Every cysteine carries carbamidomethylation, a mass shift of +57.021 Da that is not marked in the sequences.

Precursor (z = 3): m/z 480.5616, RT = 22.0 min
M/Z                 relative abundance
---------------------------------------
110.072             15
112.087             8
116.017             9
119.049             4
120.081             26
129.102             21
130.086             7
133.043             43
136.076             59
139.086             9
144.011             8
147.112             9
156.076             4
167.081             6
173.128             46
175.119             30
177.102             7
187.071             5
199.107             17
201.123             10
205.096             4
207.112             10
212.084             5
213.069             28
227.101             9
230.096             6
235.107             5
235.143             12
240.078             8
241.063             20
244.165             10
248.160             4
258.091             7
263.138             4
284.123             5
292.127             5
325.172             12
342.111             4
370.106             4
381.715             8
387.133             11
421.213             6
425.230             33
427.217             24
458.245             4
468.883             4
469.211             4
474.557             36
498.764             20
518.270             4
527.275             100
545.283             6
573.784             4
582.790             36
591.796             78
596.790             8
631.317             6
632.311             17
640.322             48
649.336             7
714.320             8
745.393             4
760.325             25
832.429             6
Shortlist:
  CPEGFSLSSSGRR (very high)
Calculated monoisotopic mass: 1438.6623 Da
Precursor mass error: +0.5 ppm
Backbone bonds with an ion: 8 of 12
Taxon: Homo sapiens
Order taken from the database: S8-R12
Fragment assignments:
y10^2: 527.275
y11^2: 591.796
y12^2: 640.322
internal SL-CO: 173.128
a1: 133.043
parent-H2O^3: 474.557
y11-H2O^2: 582.790
y8^2: 425.230
y1: 175.119
F immonium: 120.081
y12^3: 427.217
y9^2: 498.764
y6-NH3: 632.311
internal PE-CO: 199.107
y6^2: 325.172
b3: 387.133
internal FS-CO: 207.112
internal SL: 201.123
internal PE: 227.101
b2-H2O: 240.078
y7^2: 381.715
R-NH3 immonium: 112.087
b2: 258.091
y6: 649.336
internal GF-CO: 177.102
a2: 230.096
y8-NH3: 832.429
y5-NH3: 545.283
internal EG: 187.071
internal PEG: 284.123
internal GFS: 292.127
internal FS: 235.107
internal GF: 205.096
y10-H2O^2: 518.270
y4-NH3: 458.245
y7-NH3: 745.393

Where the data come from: The sample under study is from Homo sapiens. Sample details: material: urine; clinical group: healthy; extract: protein fraction (ultrafiltration retentate, digested); fraction: fraction 6; method: LC-MS/MS, Q Exactive. Peptide fragmentation: HCD.